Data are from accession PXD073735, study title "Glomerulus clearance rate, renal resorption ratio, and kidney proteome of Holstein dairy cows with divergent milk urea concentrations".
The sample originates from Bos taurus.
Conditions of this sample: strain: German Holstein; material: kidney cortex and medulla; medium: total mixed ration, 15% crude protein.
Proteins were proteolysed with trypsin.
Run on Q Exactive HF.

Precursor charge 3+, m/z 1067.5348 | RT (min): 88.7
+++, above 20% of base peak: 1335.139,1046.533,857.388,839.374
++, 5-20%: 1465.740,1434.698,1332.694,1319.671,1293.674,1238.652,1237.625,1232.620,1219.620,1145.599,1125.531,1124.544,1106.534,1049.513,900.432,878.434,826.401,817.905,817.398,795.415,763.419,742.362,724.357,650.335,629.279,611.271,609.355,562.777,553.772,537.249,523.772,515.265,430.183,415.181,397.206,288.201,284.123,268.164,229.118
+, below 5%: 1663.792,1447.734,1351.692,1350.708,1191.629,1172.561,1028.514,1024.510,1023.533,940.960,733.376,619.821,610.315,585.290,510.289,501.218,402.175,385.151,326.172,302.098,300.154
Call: GHHVAQLDPLGILDADLDSSVPADIISSTDK via the M+1 peak
Certainty: moderate
Competing matches: GHHVAQ(deam)LDPLGILDADLDSSVPADIISSTDK [very low]
Ions assigned (best match):
268.16,PLG internal
284.12,PAD internal
300.15,LDA internal
302.10,DAD internal
326.17,LDP internal
397.21,PADI internal
415.18,LDAD internal
510.29,PADII internal
515.27,y(10)-17^2
523.77,y(10)^2
537.25,y(5)
609.36,PLGILD internal
650.34,y(6)
763.42,y(7)
817.91,b(16)-18^2
878.43,y(8)
940.96,b(18)^2
1028.51,y(10)-18
1046.53,y(10)
1145.60,y(11)
1232.62,y(12)
1238.65,b(12)
1319.67,y(13)
1434.70,y(14)